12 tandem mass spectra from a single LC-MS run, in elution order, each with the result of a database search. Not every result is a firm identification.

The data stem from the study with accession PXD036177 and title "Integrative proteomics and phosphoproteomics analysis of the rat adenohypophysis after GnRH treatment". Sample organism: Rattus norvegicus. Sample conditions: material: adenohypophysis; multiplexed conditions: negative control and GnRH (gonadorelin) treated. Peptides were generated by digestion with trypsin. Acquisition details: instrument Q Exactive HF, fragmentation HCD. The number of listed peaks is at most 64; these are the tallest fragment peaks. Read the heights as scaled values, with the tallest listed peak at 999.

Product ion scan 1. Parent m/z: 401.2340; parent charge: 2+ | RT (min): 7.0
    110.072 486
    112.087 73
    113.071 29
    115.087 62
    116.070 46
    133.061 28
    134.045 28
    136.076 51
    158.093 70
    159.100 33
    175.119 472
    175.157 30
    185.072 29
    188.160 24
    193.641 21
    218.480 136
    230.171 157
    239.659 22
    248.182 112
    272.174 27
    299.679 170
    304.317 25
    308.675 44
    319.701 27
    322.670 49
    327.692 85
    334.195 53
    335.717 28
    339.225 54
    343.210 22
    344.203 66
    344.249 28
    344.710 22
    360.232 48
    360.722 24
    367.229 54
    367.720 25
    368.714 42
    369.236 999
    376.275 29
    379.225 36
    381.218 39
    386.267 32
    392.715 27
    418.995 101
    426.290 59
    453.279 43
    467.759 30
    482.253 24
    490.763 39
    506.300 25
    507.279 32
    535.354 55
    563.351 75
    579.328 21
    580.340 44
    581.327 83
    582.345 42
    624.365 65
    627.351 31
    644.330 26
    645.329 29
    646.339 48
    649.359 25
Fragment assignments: no ion series assigned
Best candidate: unidentified

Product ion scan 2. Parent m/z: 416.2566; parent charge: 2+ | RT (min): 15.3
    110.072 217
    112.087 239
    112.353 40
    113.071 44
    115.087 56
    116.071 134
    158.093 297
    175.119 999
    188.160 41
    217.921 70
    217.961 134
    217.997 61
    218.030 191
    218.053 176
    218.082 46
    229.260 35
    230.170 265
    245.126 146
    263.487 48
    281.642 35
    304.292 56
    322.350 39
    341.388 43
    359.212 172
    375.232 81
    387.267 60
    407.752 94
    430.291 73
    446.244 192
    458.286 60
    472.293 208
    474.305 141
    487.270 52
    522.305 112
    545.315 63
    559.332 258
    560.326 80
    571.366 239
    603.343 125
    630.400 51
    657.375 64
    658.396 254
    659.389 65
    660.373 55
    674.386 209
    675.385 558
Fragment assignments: no ion series assigned
Best candidate: unidentified

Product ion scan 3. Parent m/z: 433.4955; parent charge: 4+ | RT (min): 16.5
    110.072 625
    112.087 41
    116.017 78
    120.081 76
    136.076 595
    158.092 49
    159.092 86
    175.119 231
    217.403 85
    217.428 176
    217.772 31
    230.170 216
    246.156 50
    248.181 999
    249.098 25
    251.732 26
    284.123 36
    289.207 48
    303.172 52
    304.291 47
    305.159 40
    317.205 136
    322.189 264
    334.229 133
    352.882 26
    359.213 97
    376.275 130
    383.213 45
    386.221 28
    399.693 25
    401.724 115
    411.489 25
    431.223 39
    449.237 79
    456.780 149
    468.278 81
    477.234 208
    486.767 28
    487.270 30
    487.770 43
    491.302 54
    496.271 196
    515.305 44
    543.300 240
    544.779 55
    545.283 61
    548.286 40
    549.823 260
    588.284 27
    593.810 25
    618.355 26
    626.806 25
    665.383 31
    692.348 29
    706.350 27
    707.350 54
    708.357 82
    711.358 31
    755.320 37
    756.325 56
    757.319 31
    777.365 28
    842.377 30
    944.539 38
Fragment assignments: no ion series assigned
Best candidate: unassigned

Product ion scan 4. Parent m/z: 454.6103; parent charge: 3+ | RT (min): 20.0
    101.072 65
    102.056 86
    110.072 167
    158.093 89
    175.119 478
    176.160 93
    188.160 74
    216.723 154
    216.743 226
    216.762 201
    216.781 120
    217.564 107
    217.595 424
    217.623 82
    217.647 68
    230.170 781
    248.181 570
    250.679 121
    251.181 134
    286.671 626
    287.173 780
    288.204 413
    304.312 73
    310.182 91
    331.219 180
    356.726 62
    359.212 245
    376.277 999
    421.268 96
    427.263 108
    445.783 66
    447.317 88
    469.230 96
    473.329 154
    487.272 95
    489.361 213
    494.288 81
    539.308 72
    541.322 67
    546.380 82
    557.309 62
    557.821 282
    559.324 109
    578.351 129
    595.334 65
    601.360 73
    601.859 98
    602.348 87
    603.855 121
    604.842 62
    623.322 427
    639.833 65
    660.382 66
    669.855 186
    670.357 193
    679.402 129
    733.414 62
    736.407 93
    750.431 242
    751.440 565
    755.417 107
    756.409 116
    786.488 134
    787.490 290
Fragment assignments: no ion series assigned
Best candidate: none found

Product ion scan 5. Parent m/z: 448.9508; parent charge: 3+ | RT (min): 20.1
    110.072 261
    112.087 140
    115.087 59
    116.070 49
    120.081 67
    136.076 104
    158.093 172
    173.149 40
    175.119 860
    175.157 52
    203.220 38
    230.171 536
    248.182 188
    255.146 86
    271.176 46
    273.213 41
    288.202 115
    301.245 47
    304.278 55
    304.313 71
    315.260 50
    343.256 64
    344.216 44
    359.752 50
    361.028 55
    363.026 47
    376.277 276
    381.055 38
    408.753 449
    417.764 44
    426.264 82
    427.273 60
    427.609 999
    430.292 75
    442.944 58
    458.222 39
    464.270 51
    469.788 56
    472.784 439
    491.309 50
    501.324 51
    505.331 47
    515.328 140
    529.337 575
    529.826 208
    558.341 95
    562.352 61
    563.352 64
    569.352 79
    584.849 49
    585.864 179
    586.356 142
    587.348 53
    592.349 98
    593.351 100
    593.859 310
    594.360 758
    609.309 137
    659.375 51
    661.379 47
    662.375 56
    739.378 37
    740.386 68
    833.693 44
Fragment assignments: 175.119: y1, 288.202: y2, 529.337: y4, 501.324: y6++, 344.216: b1, 408.753: b3++, 472.784: b4++, 585.864: b6++, 158.093: y1-NH3, 271.176: y2-NH3, 464.270: b4-NH3++, 442.944: p-H2O+++, 112.087: immonium R-NH3, 230.171: cleaved tag
Best candidate: [TMT6plex]-NK[TMT6plex]DQLIR
Match probability: 60%
Alternative assignments: -

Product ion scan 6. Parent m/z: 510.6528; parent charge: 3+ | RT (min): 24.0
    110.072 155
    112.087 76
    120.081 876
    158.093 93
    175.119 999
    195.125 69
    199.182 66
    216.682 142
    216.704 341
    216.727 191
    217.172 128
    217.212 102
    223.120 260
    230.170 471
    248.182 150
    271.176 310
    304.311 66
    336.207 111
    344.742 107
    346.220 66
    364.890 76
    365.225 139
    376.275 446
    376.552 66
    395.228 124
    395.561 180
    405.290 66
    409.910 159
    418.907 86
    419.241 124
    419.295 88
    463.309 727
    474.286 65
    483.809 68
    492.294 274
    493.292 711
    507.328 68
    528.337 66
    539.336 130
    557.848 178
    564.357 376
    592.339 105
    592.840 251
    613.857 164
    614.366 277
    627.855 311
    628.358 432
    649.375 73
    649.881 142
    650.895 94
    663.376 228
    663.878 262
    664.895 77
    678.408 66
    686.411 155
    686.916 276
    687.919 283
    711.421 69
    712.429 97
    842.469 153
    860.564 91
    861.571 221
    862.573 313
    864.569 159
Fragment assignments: 175.119: y1, 842.469: y7, 344.742: b2++, 507.328: b5++, 557.848: b6++, 678.408: b8++, 158.093: y1-NH3, 112.087: immonium R-NH3, 230.170: cleaved tag
Best candidate: [TMT6plex]-TK[TMT6plex]PEVTLQR
Match probability: 25%
Alternative assignments: -

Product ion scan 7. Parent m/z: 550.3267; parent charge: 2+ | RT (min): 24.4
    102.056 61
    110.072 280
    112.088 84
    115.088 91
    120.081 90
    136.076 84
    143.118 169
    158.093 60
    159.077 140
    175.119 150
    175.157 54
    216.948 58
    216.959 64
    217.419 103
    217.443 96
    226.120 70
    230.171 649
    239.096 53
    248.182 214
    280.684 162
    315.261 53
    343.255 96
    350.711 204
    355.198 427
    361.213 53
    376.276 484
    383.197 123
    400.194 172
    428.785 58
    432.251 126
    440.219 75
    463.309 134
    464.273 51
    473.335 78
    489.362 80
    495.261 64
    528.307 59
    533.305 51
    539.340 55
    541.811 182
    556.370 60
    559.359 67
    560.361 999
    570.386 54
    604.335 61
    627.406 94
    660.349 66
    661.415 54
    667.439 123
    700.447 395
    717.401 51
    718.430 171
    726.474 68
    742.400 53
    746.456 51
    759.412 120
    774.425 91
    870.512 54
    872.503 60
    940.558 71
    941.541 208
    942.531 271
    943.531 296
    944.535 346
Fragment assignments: no ion series assigned
Best candidate: not identified

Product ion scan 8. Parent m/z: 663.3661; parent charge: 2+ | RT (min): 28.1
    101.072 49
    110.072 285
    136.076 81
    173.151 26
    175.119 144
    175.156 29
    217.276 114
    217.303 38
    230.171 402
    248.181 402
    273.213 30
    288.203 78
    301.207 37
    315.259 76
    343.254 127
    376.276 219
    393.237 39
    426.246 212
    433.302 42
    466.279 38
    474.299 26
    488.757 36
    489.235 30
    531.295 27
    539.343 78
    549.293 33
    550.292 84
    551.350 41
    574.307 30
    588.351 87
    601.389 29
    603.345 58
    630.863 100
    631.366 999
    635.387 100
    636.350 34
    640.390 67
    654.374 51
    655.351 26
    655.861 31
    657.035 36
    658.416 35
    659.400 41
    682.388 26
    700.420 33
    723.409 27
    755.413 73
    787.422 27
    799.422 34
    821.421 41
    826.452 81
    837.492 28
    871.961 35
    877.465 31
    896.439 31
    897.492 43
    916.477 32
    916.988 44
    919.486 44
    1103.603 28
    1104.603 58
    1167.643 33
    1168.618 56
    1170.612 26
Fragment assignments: 376.276: y1, 723.409: y4, 343.254: b1, 474.299: b2, 603.345: b3, 821.421: b5, 659.400: y4-CH4SO, 919.486: y6-CH4SO, 315.259: a1, 631.366: p-CH4SO++, 654.374: p-H2O++, 230.171: cleaved tag
Best candidate: [TMT6plex]-IMEAM[Oxidation]EK[TMT6plex]
Match probability: 55%
Alternative assignments: -

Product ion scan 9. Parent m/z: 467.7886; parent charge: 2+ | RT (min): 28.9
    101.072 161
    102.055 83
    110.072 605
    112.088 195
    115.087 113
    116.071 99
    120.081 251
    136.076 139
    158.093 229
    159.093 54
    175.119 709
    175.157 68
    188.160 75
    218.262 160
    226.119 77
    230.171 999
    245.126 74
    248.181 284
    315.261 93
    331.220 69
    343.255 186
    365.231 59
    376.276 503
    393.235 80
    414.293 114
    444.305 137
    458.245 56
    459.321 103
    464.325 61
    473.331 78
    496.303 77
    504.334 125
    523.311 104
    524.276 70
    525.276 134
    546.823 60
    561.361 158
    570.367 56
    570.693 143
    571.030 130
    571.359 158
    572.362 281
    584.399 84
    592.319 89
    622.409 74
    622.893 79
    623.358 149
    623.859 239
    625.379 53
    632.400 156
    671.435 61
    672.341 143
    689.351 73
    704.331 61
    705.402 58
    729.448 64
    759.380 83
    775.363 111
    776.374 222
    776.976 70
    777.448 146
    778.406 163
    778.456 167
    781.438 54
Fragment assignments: no ion series assigned
Best candidate: unknown

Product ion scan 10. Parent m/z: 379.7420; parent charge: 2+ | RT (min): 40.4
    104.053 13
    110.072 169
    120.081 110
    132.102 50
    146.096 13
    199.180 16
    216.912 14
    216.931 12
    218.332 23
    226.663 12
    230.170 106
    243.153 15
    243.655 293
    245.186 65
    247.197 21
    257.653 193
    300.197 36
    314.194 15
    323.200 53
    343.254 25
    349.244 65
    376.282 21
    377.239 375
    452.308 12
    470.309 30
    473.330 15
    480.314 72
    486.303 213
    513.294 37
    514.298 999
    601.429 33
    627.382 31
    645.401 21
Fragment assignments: no ion series assigned
Best candidate: unknown

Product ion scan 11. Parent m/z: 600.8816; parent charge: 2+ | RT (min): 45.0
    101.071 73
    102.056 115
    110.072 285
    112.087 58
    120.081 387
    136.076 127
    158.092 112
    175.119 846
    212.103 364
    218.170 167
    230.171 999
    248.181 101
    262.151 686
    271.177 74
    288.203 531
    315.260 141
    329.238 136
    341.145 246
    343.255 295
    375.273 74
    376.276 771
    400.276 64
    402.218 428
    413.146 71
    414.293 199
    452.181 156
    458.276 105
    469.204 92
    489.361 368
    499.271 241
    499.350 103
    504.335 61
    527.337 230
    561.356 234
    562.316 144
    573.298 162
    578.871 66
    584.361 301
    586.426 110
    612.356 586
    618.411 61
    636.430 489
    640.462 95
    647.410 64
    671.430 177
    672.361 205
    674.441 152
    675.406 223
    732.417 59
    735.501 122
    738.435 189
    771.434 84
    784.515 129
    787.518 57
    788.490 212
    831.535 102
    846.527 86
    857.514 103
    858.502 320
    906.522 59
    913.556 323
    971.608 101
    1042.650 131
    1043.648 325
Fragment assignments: 175.119: y1, 288.203: y2, 858.502: y8, 343.255: b1, 400.276: b2, 499.350: b3, 671.430: b5, 784.515: b6, 913.556: b7, 158.092: y1-NH3, 271.177: y2-NH3, 315.260: a1, 102.056: immonium E, 112.087: immonium R-NH3, 230.171: cleaved tag
Best candidate: [TMT6plex]-LGVTALELR
Match probability: 95%
Alternative assignments: -
Modifications: a TMT 6/10/11-plex tag on the N-terminus
Backbone bonds with an ion: 7 of 8
Protein match: DNA ligase (Lig4, A6IWS2)

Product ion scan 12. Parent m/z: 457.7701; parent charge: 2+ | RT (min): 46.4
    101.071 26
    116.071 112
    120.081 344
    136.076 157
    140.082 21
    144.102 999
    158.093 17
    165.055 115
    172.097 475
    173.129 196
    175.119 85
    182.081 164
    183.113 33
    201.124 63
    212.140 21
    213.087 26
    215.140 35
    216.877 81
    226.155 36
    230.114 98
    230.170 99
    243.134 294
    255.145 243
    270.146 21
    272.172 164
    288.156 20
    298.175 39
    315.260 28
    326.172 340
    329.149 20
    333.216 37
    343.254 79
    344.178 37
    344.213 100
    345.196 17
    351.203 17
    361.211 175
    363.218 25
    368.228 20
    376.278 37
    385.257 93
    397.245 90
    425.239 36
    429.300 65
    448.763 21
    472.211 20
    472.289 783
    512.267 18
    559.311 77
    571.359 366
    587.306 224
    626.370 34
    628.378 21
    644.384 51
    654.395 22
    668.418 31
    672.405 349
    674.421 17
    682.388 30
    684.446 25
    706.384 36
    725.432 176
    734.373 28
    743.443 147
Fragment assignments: no ion series assigned
Best candidate: not identified